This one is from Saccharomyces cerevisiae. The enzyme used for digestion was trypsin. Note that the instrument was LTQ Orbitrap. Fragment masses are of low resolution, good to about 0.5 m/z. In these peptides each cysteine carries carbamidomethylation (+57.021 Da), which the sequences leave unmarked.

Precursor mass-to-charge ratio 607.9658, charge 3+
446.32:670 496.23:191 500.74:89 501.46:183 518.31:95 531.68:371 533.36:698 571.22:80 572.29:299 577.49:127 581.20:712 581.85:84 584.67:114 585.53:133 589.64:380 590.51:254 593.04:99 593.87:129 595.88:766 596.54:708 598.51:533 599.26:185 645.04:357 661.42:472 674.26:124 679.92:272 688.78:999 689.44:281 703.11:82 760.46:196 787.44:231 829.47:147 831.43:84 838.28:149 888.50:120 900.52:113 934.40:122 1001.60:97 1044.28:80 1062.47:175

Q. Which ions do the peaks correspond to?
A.
| m/z | ion |
|---|---|
| 446.32 | y(4) |
| 533.36 | y(5) +S |
| 661.42 | y(6) +Q |
| 760.46 | y(7) +V |
| 831.43 | y(8) +A |
| 888.50 | y(9) +G |
| 518.31 | y(10)++ +F |
| 703.11 | y(14)++ |
| 674.26 | b(6) |
| 787.44 | b(7) +L |
| 934.40 | b(8) +F |
| 496.23 | b(9)++ +G |
| 1062.47 | b(10) +A |
| 531.68 | b(10)++ |
| 581.20 | b(11)++ +V |
| 688.78 | b(13)++ +QS |
| 572.29 | b(11)-H2O++ |
| 679.92 | b(13)-H2O++ |
| 829.47 | b(16)-H2O++ |

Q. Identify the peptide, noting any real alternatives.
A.
  EQCQGALFGAVQSPTTK, probability 0.99

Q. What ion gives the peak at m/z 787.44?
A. m/z 787.44 is assigned as b(7), that is, the first 7 residues (EQCQGAL), charge 1+.

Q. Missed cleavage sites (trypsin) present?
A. No missed sites.